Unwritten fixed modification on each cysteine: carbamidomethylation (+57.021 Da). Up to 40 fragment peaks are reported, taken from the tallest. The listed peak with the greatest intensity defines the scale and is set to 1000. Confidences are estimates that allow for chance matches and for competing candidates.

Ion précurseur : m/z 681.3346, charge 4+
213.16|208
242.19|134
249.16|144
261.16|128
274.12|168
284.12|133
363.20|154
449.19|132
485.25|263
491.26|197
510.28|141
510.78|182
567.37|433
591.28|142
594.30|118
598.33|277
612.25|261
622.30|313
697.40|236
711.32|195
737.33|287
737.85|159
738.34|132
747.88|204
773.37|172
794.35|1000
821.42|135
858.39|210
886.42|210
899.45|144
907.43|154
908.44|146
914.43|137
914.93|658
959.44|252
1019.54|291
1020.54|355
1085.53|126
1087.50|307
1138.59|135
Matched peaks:
ion	m/z
y3	363.20
y4	491.26
y5	622.30
y6	737.33
y7	794.35
y8	907.43
b13^2	747.88
b14^2	821.42
b16^2	908.44
y17-H2O^2	914.93
b16-H2O^2	899.45
Match: KHNVPYHPLHDVGFSSLGDMQSTR
Est. probability: 90%
Precursor error: +0.4 ppm | Explained intensity: 37% | From protein: Phosphoadenylyl-sulfate reductase (Thioredoxin) (Esi_0274_0029, D7FUM6) | Protein's organism: Ectocarpus siliculosus | Measured neutral mass: 2721.309 Da

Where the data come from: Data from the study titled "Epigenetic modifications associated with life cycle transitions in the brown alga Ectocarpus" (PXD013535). The analysed material came from Ectocarpus siliculosus. Sample details: strain: Ec32; material: histones from isolated nuclei; extract: acid-extracted histones, SDS-PAGE gel band, protease digest. Proteins were cut into peptides with trypsin. The peptide ions were fragmented by HCD; the mass spectrometer was Q Exactive HF-X.